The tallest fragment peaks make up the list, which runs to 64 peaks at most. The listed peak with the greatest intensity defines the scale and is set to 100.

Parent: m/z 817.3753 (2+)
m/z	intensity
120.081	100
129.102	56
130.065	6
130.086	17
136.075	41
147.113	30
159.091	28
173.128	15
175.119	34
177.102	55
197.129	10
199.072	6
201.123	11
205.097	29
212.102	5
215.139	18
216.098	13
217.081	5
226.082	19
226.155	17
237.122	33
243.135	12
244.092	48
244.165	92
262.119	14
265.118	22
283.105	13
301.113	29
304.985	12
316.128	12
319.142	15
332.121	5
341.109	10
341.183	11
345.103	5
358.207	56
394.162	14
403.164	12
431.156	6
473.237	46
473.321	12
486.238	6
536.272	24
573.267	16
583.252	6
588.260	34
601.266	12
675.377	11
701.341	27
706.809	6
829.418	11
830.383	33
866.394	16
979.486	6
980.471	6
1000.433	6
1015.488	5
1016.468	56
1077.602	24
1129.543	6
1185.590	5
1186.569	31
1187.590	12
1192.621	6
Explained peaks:
y1 +K 147.11
y2 +P 244.17
y3 +N 358.21
y4 +N[Deamidated] 473.24
y5 +D 588.26
y6 +I 701.34
y7 +E 830.38
y8 +W 1016.47
y9 +L 1129.54
y10 +G 1186.57
b2 +GF 205.10
b3 +N 319.14
y1-18 129.10
y1-17 130.09
y2-18 226.16
y3-17 341.18
y12-17^2 706.81
b4-17 431.16
b6-17 601.27
a2 177.10
internal NP 212.10
internal EI-28 215.14
internal NE-28 216.10
internal NE-18 226.08
internal EI 243.14
internal NE 244.09
internal FN 262.12
internal NEG-18 283.11
internal NEG 301.11
internal WE 316.13
internal DN[Deamidated]N 345.10
immonium F 120.08
immonium W 159.09
Sequence: GFNEGLWEIDN[Deamidated]NPK, 0.95
Modifications: deamidation on N11; Monoisotopic mass: 1632.7420 Da; Share of listed intensity explained: 70%; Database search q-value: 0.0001

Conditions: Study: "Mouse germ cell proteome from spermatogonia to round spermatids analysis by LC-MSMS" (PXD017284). Species sampled: Mus musculus. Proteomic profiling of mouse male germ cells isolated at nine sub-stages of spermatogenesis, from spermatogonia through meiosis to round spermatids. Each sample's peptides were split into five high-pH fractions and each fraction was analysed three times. The sample: material: male germ cells; time: round spermatids; fraction: fraction 1. Protease for the digest: trypsin. Recorded with HCD fragmentation (instrument: Q Exactive HF).